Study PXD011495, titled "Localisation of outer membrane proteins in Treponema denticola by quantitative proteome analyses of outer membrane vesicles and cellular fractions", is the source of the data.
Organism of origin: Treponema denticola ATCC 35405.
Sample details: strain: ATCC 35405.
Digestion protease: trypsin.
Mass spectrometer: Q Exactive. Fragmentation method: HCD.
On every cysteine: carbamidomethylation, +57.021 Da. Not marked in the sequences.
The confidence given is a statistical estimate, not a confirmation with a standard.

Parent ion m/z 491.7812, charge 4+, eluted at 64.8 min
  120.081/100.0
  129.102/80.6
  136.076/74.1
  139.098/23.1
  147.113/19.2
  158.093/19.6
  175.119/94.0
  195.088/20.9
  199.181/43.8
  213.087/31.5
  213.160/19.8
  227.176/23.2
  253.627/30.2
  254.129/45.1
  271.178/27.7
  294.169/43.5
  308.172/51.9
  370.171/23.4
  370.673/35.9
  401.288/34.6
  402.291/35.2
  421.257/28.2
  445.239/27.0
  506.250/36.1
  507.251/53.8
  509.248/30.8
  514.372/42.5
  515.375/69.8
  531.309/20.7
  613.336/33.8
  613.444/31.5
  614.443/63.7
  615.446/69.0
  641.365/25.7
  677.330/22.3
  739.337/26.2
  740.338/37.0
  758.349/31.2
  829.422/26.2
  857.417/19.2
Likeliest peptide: GLKENVIIGHLIPAGTGM[Oxidation]K - 0.90
Modifications: oxidation on M18 | Molecular formula: C87H150N24O25S | Calculated mass: 1963.0925 Da | Precursor error: +1.6 ppm | Explained intensity: 12% | Backbone bonds with an ion: 4 of 18 | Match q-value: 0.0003 | From protein: DNA-directed RNA polymerase subunit beta' (rpoC, Q73JJ8) | Location: 1355-1373 | Residues the ladder does not order: G1-V6, I7-H10, P13-M18
Assigned peaks:
  120.081/100.0 [none]
  129.102/80.6 [y1-H2O]
  136.076/74.1 [none]
  139.098/23.1 [none]
  147.113/19.2 [y1]
  158.093/19.6 [none]
  175.119/94.0 [none]
  195.088/20.9 [none]
  199.181/43.8 [none]
  213.087/31.5 [none]
  213.160/19.8 [none]
  227.176/23.2 [none]
  253.627/30.2 [none]
  254.129/45.1 [none]
  271.178/27.7 [none]
  294.169/43.5 [none]
  308.172/51.9 [none]
  370.171/23.4 [none]
  370.673/35.9 [none]
  401.288/34.6 [none]
  402.291/35.2 [none]
  421.257/28.2 [none]
  445.239/27.0 [y5-CH4SO]
  506.250/36.1 [none]
  507.251/53.8 [none]
  509.248/30.8 [none]
  514.372/42.5 [none]
  515.375/69.8 [none]
  531.309/20.7 [b10²⁺]
  613.336/33.8 [none]
  613.444/31.5 [none]
  614.443/63.7 [none]
  615.446/69.0 [none]
  641.365/25.7 [b6]
  677.330/22.3 [y7]
  739.337/26.2 [none]
  740.338/37.0 [none]
  758.349/31.2 [none]
  829.422/26.2 [none]
  857.417/19.2 [none]